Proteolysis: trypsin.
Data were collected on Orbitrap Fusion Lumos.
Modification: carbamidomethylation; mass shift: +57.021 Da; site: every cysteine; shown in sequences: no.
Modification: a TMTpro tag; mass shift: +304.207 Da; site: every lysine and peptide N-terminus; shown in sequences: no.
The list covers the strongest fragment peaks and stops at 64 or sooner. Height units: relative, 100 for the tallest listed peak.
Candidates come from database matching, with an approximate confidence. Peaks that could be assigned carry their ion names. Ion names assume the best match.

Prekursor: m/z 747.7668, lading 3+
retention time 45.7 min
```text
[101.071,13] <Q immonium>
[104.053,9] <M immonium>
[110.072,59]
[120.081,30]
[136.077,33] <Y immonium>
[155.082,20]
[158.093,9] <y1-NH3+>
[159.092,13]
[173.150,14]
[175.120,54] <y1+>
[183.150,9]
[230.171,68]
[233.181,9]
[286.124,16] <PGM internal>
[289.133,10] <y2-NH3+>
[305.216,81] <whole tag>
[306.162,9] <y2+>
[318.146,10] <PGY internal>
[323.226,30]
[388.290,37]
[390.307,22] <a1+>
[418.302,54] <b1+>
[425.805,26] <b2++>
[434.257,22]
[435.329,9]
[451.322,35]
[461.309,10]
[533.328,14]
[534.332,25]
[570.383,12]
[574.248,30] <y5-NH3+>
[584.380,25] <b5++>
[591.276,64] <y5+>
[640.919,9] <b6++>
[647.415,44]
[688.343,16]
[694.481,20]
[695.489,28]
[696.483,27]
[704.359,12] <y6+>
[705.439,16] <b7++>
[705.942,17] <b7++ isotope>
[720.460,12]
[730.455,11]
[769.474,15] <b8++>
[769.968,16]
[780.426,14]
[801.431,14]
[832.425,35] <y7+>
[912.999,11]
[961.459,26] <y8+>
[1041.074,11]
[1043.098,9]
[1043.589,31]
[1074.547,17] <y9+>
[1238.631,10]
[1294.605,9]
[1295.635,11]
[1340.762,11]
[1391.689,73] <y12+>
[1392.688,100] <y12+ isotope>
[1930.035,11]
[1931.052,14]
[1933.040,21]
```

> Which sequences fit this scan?
LKPGYLEQLPGMMR
Confidence: 0.99

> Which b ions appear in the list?
b1, b2, b5, b6, b7 and b8.

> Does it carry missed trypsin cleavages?
Missed sites: 0.

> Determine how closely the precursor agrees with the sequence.
Taking 747.7630 as the calculated m/z, the error equals +5.1 ppm.